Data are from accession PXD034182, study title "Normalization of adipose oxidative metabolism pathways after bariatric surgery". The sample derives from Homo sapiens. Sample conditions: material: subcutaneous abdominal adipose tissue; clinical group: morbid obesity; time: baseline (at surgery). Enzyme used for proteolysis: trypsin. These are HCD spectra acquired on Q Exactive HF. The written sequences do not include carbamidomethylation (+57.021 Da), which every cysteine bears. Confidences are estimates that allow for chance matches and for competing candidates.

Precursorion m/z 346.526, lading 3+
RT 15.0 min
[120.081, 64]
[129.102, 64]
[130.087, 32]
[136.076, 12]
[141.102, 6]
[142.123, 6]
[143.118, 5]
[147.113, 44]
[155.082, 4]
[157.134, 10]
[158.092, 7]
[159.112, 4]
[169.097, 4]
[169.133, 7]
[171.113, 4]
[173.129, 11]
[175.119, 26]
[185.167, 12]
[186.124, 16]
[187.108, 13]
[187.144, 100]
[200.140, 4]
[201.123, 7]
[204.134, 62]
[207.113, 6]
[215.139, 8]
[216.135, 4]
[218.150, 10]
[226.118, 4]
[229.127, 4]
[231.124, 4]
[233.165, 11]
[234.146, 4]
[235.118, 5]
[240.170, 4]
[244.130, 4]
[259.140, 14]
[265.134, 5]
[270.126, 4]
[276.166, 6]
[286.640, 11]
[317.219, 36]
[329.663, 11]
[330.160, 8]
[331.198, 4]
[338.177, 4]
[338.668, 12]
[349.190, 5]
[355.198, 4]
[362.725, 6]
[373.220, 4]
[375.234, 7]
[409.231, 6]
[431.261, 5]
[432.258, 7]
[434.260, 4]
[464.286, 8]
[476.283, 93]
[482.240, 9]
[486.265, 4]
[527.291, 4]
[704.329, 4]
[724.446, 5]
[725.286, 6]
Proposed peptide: KKDDSFLGK (99%)
Mods: none; Formula: C46H76N12O15; Cleavages seen: 6 of 8
Interpreted peaks:
mz,ion
120.081,Imm-F
129.102,b(2)++
130.087,y(1)-NH3
147.113,y(1)
159.112,y(3)++
186.124,y(2)-H2O
187.108,y(2)-NH3
204.134,y(2)
240.170,b(2)-NH3
244.130,b(4)++
276.166,y(5)++
317.219,y(3)
355.198,b(3)-NH3
464.286,y(4)
704.329,b(6)-NH3